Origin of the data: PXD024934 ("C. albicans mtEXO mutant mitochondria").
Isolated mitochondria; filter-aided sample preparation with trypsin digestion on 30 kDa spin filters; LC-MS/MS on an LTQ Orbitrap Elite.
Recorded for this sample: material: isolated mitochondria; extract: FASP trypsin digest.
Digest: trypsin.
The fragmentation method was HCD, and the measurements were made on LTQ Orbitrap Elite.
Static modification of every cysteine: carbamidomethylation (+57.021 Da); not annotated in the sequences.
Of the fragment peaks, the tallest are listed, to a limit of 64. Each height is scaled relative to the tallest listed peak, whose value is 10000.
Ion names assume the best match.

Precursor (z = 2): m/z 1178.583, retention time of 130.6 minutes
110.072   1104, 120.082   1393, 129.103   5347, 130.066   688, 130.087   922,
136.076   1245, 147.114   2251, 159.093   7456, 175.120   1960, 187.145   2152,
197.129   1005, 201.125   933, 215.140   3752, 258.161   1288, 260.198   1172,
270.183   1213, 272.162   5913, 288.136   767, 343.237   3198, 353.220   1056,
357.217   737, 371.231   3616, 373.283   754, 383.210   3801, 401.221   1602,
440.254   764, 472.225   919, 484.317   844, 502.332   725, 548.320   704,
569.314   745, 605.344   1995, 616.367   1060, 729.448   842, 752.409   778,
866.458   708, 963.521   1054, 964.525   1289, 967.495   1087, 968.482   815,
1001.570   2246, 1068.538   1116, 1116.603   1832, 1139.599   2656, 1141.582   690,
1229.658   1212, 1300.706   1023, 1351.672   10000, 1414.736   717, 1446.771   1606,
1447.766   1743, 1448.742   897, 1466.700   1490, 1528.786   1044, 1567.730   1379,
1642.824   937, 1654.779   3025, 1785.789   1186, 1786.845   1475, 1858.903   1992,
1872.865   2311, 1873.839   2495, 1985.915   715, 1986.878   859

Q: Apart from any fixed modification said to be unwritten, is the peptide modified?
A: None to report.

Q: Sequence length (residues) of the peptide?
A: Residue count: 22.

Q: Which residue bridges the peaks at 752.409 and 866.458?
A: A residue mass of 114.043, that of asparagine (N), matches the observed gap of 114.049.

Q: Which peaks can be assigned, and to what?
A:
y1 175.12
y4 548.32
y5 605.34
y6 752.41
y7 866.46
y10 1139.60
y12 1351.67
y13 1466.70
y15 1654.78
y17 1872.87
b2 215.14
b3 272.16
b4 371.23
b5 484.32
b2-H2O 197.13
b4-H2O 353.22
a2 187.15
a4 343.24
int(IS) 201.13
int(LGV) 270.18
int(GVIS) 357.22
F immonium 120.08
Y immonium 136.08

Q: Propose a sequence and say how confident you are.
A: TLGVISMSTDPDATTNFGPYLR
Match confidence: 0.99

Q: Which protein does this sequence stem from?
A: Ornithine aminotransferase (CAR2, A0A1D8PL14), residues 152 to 173.